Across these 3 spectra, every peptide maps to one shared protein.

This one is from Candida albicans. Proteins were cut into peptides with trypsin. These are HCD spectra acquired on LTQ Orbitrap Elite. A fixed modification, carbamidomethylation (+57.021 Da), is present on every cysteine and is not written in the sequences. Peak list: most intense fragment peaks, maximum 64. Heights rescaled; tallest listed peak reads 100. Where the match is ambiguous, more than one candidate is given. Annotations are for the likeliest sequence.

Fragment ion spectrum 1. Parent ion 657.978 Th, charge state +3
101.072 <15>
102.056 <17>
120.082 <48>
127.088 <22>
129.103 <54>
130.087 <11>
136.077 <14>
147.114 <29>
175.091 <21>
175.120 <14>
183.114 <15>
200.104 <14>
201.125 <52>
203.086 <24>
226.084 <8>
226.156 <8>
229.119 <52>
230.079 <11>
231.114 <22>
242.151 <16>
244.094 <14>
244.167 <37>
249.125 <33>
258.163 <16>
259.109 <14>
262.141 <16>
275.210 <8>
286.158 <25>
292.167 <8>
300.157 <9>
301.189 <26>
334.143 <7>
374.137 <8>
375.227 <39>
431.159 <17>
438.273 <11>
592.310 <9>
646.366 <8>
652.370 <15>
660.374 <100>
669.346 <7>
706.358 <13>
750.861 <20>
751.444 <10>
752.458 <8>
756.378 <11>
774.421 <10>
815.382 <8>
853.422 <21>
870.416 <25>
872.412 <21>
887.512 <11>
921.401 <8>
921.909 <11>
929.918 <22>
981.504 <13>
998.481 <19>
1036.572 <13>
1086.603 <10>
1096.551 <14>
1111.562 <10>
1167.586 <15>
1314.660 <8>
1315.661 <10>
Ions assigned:
* 147.114 = y1
* 244.167 = y2
* 301.189 = y3
* 592.310 = y5
* 706.358 = y6
* 853.422 = y7
* 981.504 = y8
* 1096.551 = y9
* 1167.586 = y10
* 1314.660 = y11
* 750.861 = y13++
* 815.382 = y14++
* 872.412 = y15++
* 929.918 = y16++
* 229.119 = b2
* 129.103 = y1-H2O
* 130.087 = y1-NH3
* 226.156 = y2-H2O
* 921.401 = y16-NH3++
* 201.125 = a2
* 334.143 = GEF internal
* 101.072 = imm Q
* 102.056 = imm E
* 120.082 = imm F
* 136.077 = imm Y
* 921.909 = y16-NH3++ isotope
* 1315.661 = y11 isotope
Best hit: IDNEGEFADKFNYQGPK
Match confidence: 99%
Not ruled out: none
Looks chimeric with: AMLQNSMSLYR [z=2] - y1 175.120, b2 203.086, y5 669.346, y6 756.378, y7 870.416, y8 998.481, y9 1111.562

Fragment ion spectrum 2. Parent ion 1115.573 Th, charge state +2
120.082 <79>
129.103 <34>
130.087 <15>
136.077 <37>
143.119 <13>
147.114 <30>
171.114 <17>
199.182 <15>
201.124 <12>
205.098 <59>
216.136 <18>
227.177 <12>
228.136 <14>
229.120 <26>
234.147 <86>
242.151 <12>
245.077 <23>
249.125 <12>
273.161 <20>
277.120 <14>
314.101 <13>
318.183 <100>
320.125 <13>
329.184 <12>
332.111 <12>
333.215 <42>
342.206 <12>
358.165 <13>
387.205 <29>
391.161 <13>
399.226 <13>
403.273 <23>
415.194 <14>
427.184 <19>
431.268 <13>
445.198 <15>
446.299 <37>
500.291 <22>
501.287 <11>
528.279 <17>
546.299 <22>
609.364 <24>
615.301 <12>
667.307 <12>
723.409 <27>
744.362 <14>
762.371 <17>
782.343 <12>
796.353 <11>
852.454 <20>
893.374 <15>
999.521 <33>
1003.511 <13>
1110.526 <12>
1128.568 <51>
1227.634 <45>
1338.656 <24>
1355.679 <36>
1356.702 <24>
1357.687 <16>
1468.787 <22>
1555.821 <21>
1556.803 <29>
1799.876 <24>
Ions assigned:
* 147.114 = y1
* 234.147 = y2
* 333.215 = y3
* 446.299 = y4
* 609.364 = y5
* 723.409 = y6
* 852.454 = y7
* 999.521 = y8
* 1128.568 = y9
* 1227.634 = y10
* 1468.787 = y12
* 1555.821 = y13
* 1799.876 = y15
* 205.098 = b2
* 318.183 = b3
* 431.268 = b4
* 546.299 = b5
* 762.371 = b7
* 1003.511 = b9
* 129.103 = y1-H2O
* 130.087 = y1-NH3
* 216.136 = y2-H2O
* 1338.656 = y11-NH3
* 744.362 = b7-H2O
* 403.273 = a4
* 143.119 = GL-CO internal
* 171.114 = GL internal
* 199.182 = LL-CO internal
* 201.124 = SL internal
* 227.177 = LL internal
* 228.136 = QV internal
* 229.120 = LD internal
* 242.151 = LQ internal
* 245.077 = DE internal
* 249.125 = EF-CO internal
* 277.120 = EF internal
* 314.101 = DES-H2O internal
* 329.184 = SLQ internal
* 332.111 = DES internal
* 342.206 = LLD internal
* 358.165 = LDE internal
* 391.161 = FEN internal
* 399.226 = GLLD internal
* 445.198 = LDES internal
* 120.082 = imm F
* 136.077 = imm Y
Best hit: FGLLDESLQVEFENYLVSK
Match confidence: 99%
Not ruled out: none

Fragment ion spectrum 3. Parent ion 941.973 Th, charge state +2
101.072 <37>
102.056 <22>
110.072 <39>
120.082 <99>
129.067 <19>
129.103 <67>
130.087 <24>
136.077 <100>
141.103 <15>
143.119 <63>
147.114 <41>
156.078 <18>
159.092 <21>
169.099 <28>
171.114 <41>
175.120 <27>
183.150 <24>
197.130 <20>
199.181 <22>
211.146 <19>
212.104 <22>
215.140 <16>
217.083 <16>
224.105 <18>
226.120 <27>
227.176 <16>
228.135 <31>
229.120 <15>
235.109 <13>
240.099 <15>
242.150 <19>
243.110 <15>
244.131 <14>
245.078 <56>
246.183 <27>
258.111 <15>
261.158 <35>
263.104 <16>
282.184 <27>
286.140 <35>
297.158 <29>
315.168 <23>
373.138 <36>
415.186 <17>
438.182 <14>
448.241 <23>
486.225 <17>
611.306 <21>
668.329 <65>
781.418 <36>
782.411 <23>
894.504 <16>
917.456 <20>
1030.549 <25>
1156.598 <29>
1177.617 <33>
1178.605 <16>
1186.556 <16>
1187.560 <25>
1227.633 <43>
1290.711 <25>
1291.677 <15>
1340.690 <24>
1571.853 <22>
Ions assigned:
* 147.114 = y1
* 246.183 = y2
* 448.241 = y4
* 611.306 = y5
* 668.329 = y6
* 781.418 = y7
* 894.504 = y8
* 1156.598 = y10
* 1227.633 = y11
* 171.114 = b2
* 286.140 = b3
* 415.186 = b4
* 129.103 = y1-H2O
* 130.087 = y1-NH3
* 143.119 = a2
* 373.138 = DEQ internal
* 486.225 = IDEQ internal
* 101.072 = imm Q
* 102.056 = imm E
* 120.082 = imm F
* 136.077 = imm Y
Best hit: GIDEQLADFIIGYSDVK
Match confidence: 90%
Not ruled out: none

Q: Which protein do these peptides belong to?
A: Mam33p (MAM33, A0A1D8PRG4).

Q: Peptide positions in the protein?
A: IDNEGEFADKFNYQGPK (195-211), FGLLDESLQVEFENYLVSK (212-230), GIDEQLADFIIGYSDVK (231-247).

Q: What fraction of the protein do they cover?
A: 53 of 264 amino acid residues (20%).